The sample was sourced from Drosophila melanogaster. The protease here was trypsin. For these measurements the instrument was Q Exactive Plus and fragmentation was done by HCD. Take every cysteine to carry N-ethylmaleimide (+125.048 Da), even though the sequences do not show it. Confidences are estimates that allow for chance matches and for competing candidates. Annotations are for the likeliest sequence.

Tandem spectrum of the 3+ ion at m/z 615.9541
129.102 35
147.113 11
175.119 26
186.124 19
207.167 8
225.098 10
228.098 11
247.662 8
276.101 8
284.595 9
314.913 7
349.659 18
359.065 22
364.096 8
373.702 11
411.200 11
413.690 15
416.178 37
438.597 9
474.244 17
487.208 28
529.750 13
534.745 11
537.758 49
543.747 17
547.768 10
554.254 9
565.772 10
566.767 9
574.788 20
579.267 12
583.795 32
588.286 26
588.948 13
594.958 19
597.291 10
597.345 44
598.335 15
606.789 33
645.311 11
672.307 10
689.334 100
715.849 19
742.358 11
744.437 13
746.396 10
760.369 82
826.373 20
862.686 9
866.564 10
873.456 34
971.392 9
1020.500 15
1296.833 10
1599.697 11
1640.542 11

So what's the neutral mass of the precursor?
Subtract 1.00728 from the m/z and multiply the result by 3: 1844.840 Da.

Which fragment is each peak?
y1 +R at 175.119; y4 +NQG at 474.244; y5 +N at 588.286; y6 +T at 689.334; y7 +A at 760.369; y8 +L at 873.456; y9 +M(ox) at 1020.500; y13++ at 715.849; y15+++ +DD at 554.254; b2 +GK at 186.124; b4 +DD at 416.178; b7++ +PGQ at 349.659; b8 +Q at 826.373; b8++ at 413.690; b9++ +M(ox) at 487.208; b10++ +L at 543.747; b11++ +A at 579.267; y6-NH3 at 672.307; y7-H2O at 742.358; y10-H2O++ at 565.772; b10-H2O++ at 534.745; internal QM(ox) at 276.101; internal PGQQ at 411.200

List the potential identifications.
GKDDPGQQM(ox)LATNNQGR
Match confidence: 99%